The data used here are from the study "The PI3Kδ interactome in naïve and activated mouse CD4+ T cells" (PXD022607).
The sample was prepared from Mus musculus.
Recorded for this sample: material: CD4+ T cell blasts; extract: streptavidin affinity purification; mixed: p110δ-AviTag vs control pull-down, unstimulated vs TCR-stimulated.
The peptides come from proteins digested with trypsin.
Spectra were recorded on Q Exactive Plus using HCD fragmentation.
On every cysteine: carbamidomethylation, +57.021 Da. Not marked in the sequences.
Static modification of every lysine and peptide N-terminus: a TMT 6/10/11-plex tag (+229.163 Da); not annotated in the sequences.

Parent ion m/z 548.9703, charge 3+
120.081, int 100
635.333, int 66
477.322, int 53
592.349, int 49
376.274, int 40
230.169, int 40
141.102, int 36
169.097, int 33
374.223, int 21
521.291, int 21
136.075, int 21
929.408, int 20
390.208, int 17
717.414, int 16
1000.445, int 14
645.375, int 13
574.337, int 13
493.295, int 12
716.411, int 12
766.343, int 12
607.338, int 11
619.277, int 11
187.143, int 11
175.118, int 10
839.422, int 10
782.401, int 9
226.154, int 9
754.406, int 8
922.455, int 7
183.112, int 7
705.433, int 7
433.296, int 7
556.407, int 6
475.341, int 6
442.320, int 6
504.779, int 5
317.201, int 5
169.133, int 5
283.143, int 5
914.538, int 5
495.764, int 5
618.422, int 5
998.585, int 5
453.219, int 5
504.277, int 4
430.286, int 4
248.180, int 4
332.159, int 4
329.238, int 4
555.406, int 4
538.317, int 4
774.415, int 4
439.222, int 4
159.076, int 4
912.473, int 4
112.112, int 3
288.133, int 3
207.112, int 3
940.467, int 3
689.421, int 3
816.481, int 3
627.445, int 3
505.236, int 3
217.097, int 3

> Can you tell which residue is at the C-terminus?
Lysine, K.

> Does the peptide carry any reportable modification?
No modification to report.

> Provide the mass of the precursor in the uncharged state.
Using (m/z − 1.00728) × 3, the mass is 1643.889 Da.

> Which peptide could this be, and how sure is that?
SGFNFGTLDTK (confidence 99%)

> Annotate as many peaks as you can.
120.081 F immonium; 159.076 int(GT); 230.169 tag ion; 317.201 b1; 374.223 b2; 376.274 y1; 477.322 y2; 493.295 a3; 521.291 b3; 574.337 y3-H2O; 592.349 y3; 607.338 a4; 635.333 b4; 705.433 y4; 754.406 a5; 782.401 b5; 839.422 b6; 912.473 a7; 922.455 b7-H2O; 940.467 b7

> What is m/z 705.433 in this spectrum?
That's y4 at m/z 705.433, in other words the last 4 residues (LDTK), charge 1+.

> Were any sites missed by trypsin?
No missed cleavages.

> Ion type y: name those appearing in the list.
y1, y2, y3 and y4.